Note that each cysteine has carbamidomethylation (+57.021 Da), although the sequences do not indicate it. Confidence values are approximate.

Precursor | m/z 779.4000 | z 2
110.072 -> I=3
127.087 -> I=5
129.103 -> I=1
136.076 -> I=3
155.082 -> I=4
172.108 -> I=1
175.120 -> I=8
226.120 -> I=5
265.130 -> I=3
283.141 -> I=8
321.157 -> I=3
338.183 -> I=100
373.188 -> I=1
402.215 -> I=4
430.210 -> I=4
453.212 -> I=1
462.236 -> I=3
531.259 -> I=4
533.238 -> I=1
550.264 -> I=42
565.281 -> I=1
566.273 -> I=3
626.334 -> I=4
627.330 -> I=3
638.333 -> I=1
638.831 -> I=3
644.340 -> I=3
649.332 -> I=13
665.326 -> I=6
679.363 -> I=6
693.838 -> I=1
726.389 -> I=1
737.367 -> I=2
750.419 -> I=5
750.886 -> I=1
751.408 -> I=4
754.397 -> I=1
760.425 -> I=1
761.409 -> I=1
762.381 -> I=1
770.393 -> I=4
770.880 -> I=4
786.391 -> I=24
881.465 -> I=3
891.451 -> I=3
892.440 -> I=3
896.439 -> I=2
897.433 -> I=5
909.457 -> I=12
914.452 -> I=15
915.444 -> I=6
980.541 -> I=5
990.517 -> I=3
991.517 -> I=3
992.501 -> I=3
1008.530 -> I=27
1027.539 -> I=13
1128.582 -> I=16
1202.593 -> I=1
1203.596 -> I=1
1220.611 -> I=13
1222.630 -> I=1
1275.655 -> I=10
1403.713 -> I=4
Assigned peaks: 110.072 (imm(H)) | 127.087 (a2) | 136.076 (imm(Y)) | 155.082 (b2) | 175.120 (y1) | 226.120 (internal-PQ) | 265.130 (b3-18) | 283.141 (b3) | 321.157 (y2-17) | 338.183 (y2) | 373.188 (internal-PQF) | 402.215 (a4) | 430.210 (b4) | 453.212 (y3) | 531.259 (b5) | 533.238 (y4-17) | 550.264 (y4) | 626.334 (b6-18) | 638.333 (y10^2+) | 644.340 (b6) | 649.332 (y5) | 750.886 (y12^2+) | 754.397 (b7-18) | 770.393 (parent-18^2+) | 770.880 (parent-17^2+) | 786.391 (y6) | 881.465 (a8) | 891.451 (b8-18) | 892.440 (b8-17) | 896.439 (y7-18) | 897.433 (y7-17) | 909.457 (b8) | 914.452 (y7) | 980.541 (a9) | 990.517 (b9-18) | 991.517 (b9-18 isotope) | 1008.530 (b9) | 1027.539 (y8) | 1128.582 (y9) | 1202.593 (b11-18) | 1203.596 (b11-18 isotope) | 1220.611 (b11) | 1275.655 (y10) | 1403.713 (y11)
Best match: GPQFTLQHVPDYR [almost certain, 99%]
Molecular formula: C71H104N20O20
Monoisotopic mass: 1556.7736 Da
Precursor error: +7.6 ppm
Observed mass: 1556.785 Da

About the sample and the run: The sample is from Homo sapiens. Method used for fragmentation: HCD.